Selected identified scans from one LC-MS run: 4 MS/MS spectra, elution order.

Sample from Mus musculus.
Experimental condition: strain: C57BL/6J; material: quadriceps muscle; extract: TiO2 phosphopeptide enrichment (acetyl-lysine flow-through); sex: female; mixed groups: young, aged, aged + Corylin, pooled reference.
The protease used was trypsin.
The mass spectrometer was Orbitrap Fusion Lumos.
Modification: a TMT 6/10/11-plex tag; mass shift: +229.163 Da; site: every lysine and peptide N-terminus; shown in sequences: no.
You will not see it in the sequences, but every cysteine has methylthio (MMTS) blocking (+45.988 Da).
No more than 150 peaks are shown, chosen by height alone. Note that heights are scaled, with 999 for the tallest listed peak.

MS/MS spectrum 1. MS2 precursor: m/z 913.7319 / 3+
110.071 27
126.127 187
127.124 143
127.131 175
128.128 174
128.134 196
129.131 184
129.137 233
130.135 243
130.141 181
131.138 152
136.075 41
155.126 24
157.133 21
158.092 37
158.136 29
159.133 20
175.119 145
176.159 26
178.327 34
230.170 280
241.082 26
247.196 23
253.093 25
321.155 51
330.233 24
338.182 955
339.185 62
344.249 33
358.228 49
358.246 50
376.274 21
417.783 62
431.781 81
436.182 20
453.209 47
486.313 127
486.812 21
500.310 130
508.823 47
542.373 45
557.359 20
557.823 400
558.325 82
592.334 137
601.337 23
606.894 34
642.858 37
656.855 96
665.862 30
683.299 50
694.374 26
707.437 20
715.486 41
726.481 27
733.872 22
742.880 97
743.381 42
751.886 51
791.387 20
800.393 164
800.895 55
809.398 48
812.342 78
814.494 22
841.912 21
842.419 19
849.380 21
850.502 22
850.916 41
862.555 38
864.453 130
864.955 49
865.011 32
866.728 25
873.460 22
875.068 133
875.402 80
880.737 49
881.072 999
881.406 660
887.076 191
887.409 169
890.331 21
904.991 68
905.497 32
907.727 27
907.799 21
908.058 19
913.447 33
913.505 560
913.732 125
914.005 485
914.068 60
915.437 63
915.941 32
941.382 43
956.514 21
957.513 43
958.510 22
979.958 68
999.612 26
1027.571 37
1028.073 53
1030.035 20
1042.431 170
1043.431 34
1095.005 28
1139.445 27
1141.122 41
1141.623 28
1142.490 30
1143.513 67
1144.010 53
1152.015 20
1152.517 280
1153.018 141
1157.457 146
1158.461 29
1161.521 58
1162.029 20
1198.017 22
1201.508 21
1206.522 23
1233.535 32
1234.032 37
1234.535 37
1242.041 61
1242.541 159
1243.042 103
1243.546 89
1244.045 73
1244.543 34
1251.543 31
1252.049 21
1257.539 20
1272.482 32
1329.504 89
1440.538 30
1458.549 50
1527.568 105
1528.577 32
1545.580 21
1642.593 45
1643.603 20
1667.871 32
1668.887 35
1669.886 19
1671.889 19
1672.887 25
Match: QKFHDS[Phospho]EGDDTEETEDYR (confident, 99%)
Molecular formula: C106[13C]8H170N27[15N]2O47P
Source protein: Bcl-2-associated transcription factor 1 (Bclaf1, Q8K019)
Organism: Mus musculus
Assigned peaks:
881.072 p-H3PO4³⁺
338.182 y2
881.406 p-H3PO4³⁺ 13C
557.823 b5²⁺
230.170 whole tag
1152.517 b16-H3PO4²⁺
130.135 reporter
129.137 reporter
128.134 reporter
126.127 reporter
129.131 reporter
130.141 reporter
127.131 reporter
128.128 reporter
1042.431 y8
800.393 b10-H3PO4²⁺
131.138 reporter
1157.457 y9
175.119 y1
127.124 reporter
1153.018 b16-H3PO4²⁺ 13C
592.334 b6-H3PO4²⁺
500.310 b4²⁺
913.732 p³⁺
1527.568 y13-H3PO4
742.880 b9-H3PO4²⁺
656.855 b7-H3PO4²⁺
1329.504 y11
558.325 b5²⁺ 13C
431.781 b3²⁺
812.342 y6
979.958 b13-H3PO4²⁺
915.437 b12-H3PO4²⁺
339.185 y2 13C
914.068 p³⁺ 13C
800.895 b10-H3PO4²⁺ 13C
321.155 y2-NH3
683.299 y5
358.246 b2²⁺
1458.549 y12
358.228 b1
453.209 y3
1642.593 y14-H3PO4
941.382 y7
743.381 b9-H3PO4²⁺ 13C
136.075 Imm-Y
715.486 b2
850.916 b11-H3PO4²⁺
862.555 b3
158.092 y1-NH3
1043.431 y8 13C
1272.482 y10
915.941 b12-H3PO4²⁺ 13C
1528.577 y13-H3PO4 13C
1142.490 y17-H3PO4²⁺
1440.538 y12-H2O
1158.461 y9 13C
1095.005 b15-H3PO4²⁺
1139.445 y9-H2O
907.727 p-H2O³⁺
110.071 Imm-H
999.612 b4
253.093 int HD
330.233 a1
849.380 b10²⁺
890.331 y15-H3PO4²⁺
1201.508 b16²⁺
436.182 y3-NH3
1643.603 y14-H3PO4 13C
908.058 p-H2O³⁺ 13C

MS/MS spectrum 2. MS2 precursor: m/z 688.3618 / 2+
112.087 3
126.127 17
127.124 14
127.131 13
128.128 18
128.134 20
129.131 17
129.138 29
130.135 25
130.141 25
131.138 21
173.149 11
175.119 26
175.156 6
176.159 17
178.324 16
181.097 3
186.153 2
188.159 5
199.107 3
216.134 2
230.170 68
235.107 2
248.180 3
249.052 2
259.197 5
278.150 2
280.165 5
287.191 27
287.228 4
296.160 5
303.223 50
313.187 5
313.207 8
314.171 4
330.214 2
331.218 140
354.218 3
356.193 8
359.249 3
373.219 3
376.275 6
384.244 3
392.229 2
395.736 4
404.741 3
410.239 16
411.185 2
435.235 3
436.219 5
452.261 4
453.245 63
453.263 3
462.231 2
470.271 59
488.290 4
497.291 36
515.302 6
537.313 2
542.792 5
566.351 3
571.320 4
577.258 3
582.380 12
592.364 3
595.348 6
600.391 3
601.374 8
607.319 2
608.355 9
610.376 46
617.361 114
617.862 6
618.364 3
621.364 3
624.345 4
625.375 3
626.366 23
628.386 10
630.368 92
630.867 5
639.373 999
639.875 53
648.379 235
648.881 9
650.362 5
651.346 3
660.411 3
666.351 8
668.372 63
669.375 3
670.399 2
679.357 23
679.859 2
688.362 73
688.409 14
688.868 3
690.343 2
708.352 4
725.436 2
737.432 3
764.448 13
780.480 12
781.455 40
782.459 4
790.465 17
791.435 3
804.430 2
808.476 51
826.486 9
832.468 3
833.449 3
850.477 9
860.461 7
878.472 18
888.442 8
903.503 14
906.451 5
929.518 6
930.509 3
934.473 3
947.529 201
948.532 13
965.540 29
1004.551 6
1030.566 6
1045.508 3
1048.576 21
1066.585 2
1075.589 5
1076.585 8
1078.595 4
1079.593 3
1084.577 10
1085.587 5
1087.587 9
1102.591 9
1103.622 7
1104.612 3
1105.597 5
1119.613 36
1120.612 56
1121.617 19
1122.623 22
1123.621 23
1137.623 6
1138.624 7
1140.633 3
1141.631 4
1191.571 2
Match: TPS[Phospho]LPTPPTR (fairly confident, 90%); T[Phospho]PSLPTPPTR (doubtful, 10%)
The peaks do not settle the modification site.
Molecular formula: C55[13C]4H100N14[15N]O20P
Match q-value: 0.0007
Source protein: Microtubule-associated protein tau (Mapt, P10637)
Organism: Mus musculus
Assigned peaks (best match):
639.373 p-H3PO4²⁺
947.529 y9-H3PO4
331.218 b1
688.362 p²⁺
230.170 whole tag
453.245 y4-NH3
668.372 y6
470.271 y4
639.875 p-H3PO4²⁺ 13C
808.476 b6-H3PO4
303.223 a1
610.376 b4-H3PO4
781.455 y7
497.291 b3-H3PO4
129.138 reporter
175.119 y1
130.141 reporter
130.135 reporter
679.357 p-H2O²⁺
131.138 reporter
128.134 reporter
128.128 reporter
129.131 reporter
126.127 reporter
127.124 reporter
948.532 y9-H3PO4 13C
127.131 reporter
850.477 y8-H3PO4
356.193 y3-NH3
888.442 b6-H2O
1103.622 b9-H3PO4
296.160 int PTP
650.362 y6-H2O
906.451 b6
571.320 y5
782.459 y7 13C
708.352 b4
452.261 y4-H2O
181.097 int PT-H2O
577.258 b3-H2O
199.107 int PT
651.346 y6-NH3
112.087 Imm-R-NH3
1045.508 y9
669.375 y6 13C
688.868 p²⁺ 13C
373.219 y3
278.150 int PTP-H2O
690.343 b4-H2O
679.859 p-H2O²⁺ 13C

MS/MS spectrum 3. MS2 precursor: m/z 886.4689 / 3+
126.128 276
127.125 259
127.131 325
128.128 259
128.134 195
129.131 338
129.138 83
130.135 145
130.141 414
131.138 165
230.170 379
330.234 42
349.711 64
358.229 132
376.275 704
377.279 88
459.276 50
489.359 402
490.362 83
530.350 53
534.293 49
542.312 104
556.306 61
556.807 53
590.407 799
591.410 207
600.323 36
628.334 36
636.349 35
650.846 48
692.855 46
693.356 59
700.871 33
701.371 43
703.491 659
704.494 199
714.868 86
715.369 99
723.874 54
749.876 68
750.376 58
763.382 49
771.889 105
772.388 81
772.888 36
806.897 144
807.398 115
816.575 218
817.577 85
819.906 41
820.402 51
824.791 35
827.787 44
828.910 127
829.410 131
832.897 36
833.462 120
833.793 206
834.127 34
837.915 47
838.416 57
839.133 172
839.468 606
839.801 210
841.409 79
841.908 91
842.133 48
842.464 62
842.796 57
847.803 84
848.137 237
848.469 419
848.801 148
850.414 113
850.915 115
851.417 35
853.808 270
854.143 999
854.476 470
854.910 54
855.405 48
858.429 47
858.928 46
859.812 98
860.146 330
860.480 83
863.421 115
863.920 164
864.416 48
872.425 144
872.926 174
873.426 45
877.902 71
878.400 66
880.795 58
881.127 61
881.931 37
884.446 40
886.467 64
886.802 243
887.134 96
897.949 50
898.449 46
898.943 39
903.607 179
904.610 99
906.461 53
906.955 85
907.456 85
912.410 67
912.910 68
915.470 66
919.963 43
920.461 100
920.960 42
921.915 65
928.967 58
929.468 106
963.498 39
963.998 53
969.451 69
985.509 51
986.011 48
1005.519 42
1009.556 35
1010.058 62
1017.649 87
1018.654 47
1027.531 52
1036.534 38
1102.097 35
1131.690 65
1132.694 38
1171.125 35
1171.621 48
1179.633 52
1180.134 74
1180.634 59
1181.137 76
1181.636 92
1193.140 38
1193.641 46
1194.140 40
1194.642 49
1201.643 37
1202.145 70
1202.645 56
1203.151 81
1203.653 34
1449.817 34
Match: QTT[Phospho]RVNAESTENNSLLTIK (fairly confident, 95%)
Molecular formula: C103[13C]8H192N29[15N]2O41P
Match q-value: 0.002
Source protein: Titin (Ttn, A2ASS6)
Organism: Mus musculus
Assigned peaks:
590.407 y3
376.275 y1
703.491 y4
130.141 reporter
489.359 y2
230.170 whole tag
129.131 reporter
127.131 reporter
126.128 reporter
853.808 p-H3PO4³⁺
127.125 reporter
128.128 reporter
816.575 y5
591.410 y3 13C
704.494 y4 13C
128.134 reporter
903.607 y6
872.926 b14-H3PO4²⁺ 13C
131.138 reporter
130.135 reporter
872.425 b14-H3PO4²⁺
358.229 b1
829.410 b13-H3PO4²⁺ 13C
828.910 b13-H3PO4²⁺
929.468 b15-H3PO4²⁺ 13C
771.889 b12-H3PO4²⁺
542.312 b3-H3PO4
715.369 b11-H3PO4²⁺ 13C
904.610 y6 13C
377.279 y1 13C
1017.649 y7
714.868 b11-H3PO4²⁺
817.577 y5 13C
490.362 y2 13C
129.138 reporter
772.388 b12-H3PO4²⁺ 13C
877.902 b13²⁺
969.451 b15-NH3²⁺
912.910 b14-H2O²⁺ 13C
912.410 b14-H2O²⁺
878.400 b13²⁺ 13C
1131.690 y8
349.711 b4-H3PO4²⁺
886.467 p³⁺
1010.058 y16²⁺ 13C
556.306 b8-H3PO4²⁺
881.127 p-NH3³⁺ 13C
928.967 b15-H3PO4²⁺
880.795 p-NH3³⁺
556.807 b8-H3PO4²⁺ 13C
985.509 b16-H3PO4²⁺
459.276 b2
986.011 b16-H3PO4²⁺ 13C
1018.654 y7 13C
873.426 b14-H3PO4²⁺ 13C2
330.234 a1
1132.694 y8 13C
772.888 b12-H3PO4²⁺ 13C2
1009.556 y16²⁺

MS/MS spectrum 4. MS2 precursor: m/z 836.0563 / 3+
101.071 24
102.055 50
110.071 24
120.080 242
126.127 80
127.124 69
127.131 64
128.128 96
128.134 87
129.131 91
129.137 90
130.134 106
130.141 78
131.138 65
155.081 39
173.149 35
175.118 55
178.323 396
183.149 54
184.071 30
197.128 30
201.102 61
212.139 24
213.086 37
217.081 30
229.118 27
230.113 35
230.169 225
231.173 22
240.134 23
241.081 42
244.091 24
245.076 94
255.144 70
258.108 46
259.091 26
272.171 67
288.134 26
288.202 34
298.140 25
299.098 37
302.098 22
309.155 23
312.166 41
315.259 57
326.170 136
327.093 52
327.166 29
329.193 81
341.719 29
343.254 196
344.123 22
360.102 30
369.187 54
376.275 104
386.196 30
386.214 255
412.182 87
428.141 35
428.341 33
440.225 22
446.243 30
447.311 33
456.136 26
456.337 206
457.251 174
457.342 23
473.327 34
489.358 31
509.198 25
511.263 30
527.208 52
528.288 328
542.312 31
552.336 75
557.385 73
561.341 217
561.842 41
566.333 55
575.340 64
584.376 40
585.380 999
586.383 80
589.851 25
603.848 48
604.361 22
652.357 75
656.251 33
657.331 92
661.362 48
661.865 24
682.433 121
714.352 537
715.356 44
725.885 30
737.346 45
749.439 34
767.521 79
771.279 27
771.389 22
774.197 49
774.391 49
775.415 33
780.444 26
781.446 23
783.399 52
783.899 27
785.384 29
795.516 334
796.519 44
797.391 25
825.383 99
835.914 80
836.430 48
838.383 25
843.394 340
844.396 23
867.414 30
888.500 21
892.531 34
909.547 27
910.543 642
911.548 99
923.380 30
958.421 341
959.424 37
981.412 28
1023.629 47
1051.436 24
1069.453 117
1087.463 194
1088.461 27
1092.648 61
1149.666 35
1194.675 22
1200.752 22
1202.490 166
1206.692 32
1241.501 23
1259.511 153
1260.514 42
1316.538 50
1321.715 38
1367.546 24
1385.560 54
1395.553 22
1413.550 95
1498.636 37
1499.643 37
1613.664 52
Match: LLEPLDLS[Phospho]GGDEDEGEAAGGPR (confident, 99%)
Molecular formula: C99[13C]4H166N26[15N]O43P
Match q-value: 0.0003
Assigned peaks:
585.380 b3
910.543 b6
714.352 y8
958.421 y10
843.394 y9
795.516 b5
528.288 y6
386.214 y4
230.169 whole tag
456.337 b2
343.254 b1
1087.463 y11
457.251 y5
1202.490 y12
1259.511 y13
326.170 int PLD
682.433 b4
1069.453 y11-H2O
130.134 reporter
825.383 y9-H2O
911.548 b6 13C
128.128 reporter
245.076 int DE
657.331 y7
129.131 reporter
129.137 reporter
128.134 reporter
329.193 y3
126.127 reporter
586.383 b3 13C
767.521 a5
130.141 reporter
557.385 a3
255.144 y2-NH3
127.124 reporter
272.171 y2
131.138 reporter
127.131 reporter
1092.648 b8-H3PO4
315.259 a1
175.118 y1
1385.560 y15-H3PO4
369.187 y4-NH3
1613.664 y17-H3PO4
102.055 Imm-E
1316.538 y14
1023.629 b7
258.108 int GEA
715.356 y8 13C
796.519 b5 13C
1260.514 y13 13C
312.166 y3-NH3
155.081 int GP
1321.715 b11-H3PO4
1498.636 y16-H3PO4
959.424 y10 13C
1499.643 y16-H3PO4 13C
1149.666 b9-H3PO4
892.531 b6-H2O
428.341 a2
1206.692 b10-H3PO4
511.263 y6-NH3
217.081 int DE-CO
360.102 int DED
229.118 int LD
1088.461 y11 13C
509.198 int LDLS[Phospho]
1241.501 y13-H2O
457.342 b2 13C
844.396 y9 13C
440.225 y5-NH3
302.098 int GDE
231.173 whole tag 13C